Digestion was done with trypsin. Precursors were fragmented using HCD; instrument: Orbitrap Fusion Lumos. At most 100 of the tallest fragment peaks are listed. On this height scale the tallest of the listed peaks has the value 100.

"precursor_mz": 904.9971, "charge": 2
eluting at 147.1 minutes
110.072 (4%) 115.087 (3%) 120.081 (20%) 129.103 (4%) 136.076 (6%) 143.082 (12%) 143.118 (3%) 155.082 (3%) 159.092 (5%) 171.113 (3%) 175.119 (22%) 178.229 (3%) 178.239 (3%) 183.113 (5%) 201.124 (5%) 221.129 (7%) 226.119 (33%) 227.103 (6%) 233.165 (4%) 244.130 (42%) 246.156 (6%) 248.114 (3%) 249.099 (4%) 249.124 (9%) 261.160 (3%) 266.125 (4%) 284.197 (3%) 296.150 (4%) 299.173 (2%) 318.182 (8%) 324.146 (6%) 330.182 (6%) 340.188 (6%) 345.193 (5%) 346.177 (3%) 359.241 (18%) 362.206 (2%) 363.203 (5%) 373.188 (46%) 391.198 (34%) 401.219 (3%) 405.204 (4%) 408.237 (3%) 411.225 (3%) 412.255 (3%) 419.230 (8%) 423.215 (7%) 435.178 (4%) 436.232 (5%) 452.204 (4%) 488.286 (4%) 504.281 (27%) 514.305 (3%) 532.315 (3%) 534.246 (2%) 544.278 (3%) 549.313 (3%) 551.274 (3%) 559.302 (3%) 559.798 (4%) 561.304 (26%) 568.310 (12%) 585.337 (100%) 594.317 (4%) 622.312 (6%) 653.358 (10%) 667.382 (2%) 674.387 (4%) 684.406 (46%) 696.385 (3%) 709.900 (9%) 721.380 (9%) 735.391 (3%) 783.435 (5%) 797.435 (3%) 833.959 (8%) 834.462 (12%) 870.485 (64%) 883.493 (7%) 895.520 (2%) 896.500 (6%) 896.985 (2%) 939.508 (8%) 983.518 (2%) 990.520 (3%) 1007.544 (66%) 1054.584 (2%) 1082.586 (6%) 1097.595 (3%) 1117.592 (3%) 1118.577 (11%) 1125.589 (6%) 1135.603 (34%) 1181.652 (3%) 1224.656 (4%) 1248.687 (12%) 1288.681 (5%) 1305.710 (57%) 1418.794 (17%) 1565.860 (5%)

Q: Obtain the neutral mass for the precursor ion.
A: It comes to 1807.980 Da, via (m/z − 1.00728) × 2.

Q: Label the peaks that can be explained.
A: y(1)+ at 175.119, y(2)+ at 246.156, y(3)+ at 359.241, y(4)+ at 488.286, y(5)+ at 585.337, y(6)+ at 684.406, y(7)+ at 870.485, y(8)+ at 1007.544, y(9)+ at 1135.603, y(9)++ at 568.310, y(10)+ at 1248.687, y(11)+ at 1305.710, y(11)++ at 653.358, y(12)+ at 1418.794, y(12)++ at 709.900, y(13)+ at 1565.860, y(13)++ at 783.435, y(14)++ at 833.959, b(1)+ at 143.082, b(2)+ at 244.130, b(3)+ at 391.198, b(4)+ at 504.281, b(5)+ at 561.304, b(6)+ at 674.387, b(8)+ at 939.508, b(9)+ at 1125.589, b(10)+ at 1224.656, y(6)-NH3+ at 667.382, y(8)-NH3+ at 990.520, y(9)-H2O+ at 1117.592, y(9)-NH3+ at 1118.577, y(9)-H2O++ at 559.302, y(9)-NH3++ at 559.798, y(11)-NH3+ at 1288.681, b(2)-H2O+ at 226.119, b(3)-H2O+ at 373.188, a(1)+ at 115.087, a(3)+ at 363.203, a(9)+ at 1097.595, internal LG-CO at 143.118, internal LG at 171.113, internal TF-CO at 221.129, internal PE at 227.103, internal FL-CO at 233.165, internal TF at 249.124, internal FL at 261.160, internal QH at 266.125, internal LGL at 284.197, internal HW-CO at 296.150, internal GLQ at 299.173, internal FLG at 318.182, internal HW at 324.146, internal PEL at 340.188, internal TFL at 362.206, internal PELA at 411.225, internal LGLQ at 412.255, internal TFLG at 419.230, internal HWV at 423.215, internal GLQH at 436.232, internal QHW at 452.204, internal QHWV at 551.274, imm. H at 110.072, imm. F at 120.081, imm. W at 159.092, y(14)++ isotope at 834.462

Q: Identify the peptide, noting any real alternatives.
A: [Carbamyl]-VTFLGLQHWVPELAR
Reliability: fairly high, 85%
Not ruled out: another sequence or form - very low, 15%

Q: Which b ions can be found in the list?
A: b1, b2, b3, b4, b5, b6, b8, b9 and b10.